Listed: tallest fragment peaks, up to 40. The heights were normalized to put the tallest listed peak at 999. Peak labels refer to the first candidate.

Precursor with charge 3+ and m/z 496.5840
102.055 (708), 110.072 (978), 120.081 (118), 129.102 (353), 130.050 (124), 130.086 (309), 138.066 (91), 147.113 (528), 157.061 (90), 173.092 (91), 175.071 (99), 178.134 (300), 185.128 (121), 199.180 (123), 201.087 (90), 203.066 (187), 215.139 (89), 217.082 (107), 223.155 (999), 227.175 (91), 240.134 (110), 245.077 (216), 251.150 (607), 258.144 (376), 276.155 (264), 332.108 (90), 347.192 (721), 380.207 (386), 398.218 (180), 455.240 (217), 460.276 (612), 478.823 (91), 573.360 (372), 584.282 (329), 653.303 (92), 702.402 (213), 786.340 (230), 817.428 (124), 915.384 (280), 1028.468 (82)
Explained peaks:
147.113 → y(1)
276.155 → y(2)
347.192 → y(3)
460.276 → y(4)
573.360 → y(5)
702.402 → y(6)
817.428 → y(7)
251.150 → b(2)
398.218 → b(3)
455.240 → b(4)
584.282 → b(5)
786.340 → b(7)
915.384 → b(8)
1028.468 → b(9)
129.102 → y(1)-H2O
130.086 → y(1)-NH3
258.144 → y(2)-H2O
380.207 → b(3)-H2O
653.303 → b(6)-H2O
223.155 → a(2)
173.092 → int(AE-CO)
175.071 → int(SD-CO)
185.128 → int(IA)
199.180 → int(LI-CO)
201.087 → int(AE)
203.066 → int(SD)
217.082 → int(ES)
227.175 → int(LI)
245.077 → int(DE)
332.108 → int(ESD)
102.055 → immonium E
110.072 → immonium H
120.081 → immonium F
Candidate: HIFGESDELIAEK [confident]
PTMs: none; Elemental formula: C66H102N16O23; Share of listed intensity explained: 92%; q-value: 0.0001; Protein: Triosephosphate isomerase (bma-tpi-1, A0A0J9YA50); Stretches of unproven order: H1-I2

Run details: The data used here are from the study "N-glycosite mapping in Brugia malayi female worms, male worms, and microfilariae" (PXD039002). Source species: Brugia malayi. Protein digestion was performed with trypsin. Data acquired on Q Exactive.